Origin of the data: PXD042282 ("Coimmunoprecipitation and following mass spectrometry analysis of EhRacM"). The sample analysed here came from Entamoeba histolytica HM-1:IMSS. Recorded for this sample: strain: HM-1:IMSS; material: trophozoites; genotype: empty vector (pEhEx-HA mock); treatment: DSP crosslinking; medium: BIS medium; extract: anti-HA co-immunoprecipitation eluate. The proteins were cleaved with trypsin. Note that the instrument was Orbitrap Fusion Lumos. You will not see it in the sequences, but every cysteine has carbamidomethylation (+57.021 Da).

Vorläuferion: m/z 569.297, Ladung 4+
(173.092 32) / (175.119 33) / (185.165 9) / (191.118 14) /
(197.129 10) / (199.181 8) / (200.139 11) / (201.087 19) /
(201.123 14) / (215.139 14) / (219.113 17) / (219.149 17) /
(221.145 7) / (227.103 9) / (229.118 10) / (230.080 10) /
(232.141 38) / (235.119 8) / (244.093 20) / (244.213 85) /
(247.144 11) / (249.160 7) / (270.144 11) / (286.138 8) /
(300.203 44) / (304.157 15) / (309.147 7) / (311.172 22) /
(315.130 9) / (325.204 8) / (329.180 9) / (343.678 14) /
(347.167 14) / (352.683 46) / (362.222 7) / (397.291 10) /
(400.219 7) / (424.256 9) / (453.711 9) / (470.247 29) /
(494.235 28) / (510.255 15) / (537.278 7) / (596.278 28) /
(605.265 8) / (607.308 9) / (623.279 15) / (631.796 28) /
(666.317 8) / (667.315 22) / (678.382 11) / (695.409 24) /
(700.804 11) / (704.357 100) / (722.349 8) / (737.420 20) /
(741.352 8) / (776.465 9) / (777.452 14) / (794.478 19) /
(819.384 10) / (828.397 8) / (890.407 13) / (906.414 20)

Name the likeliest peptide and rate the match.
- QVKPEIVFAAGDLSDPHGTHR | 0.99

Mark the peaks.
175.119 → y1
191.118 → int. FA-CO
200.139 → a2
201.123 → int. LS
219.113 → int. FA
219.149 → int. VF-CO
227.103 → int. PE
229.118 → int. DL
235.119 → int. PH
244.093 → int. AGD
247.144 → int. VF
286.138 → int. GDL
304.157 → y5++
315.130 → int. AAGD
343.678 → y6-H2O++
352.683 → y6++
453.711 → y8++
470.247 → y4
494.235 → y14+++
510.255 → y9++
537.278 → y20++++
596.278 → y11++
607.308 → y5
623.279 → y12-NH3++
631.796 → y12++
667.315 → y13++
678.382 → b6-NH3
695.409 → b6
704.357 → y6
776.465 → b7-H2O
777.452 → b7-NH3
794.478 → b7
819.384 → y7
906.414 → y8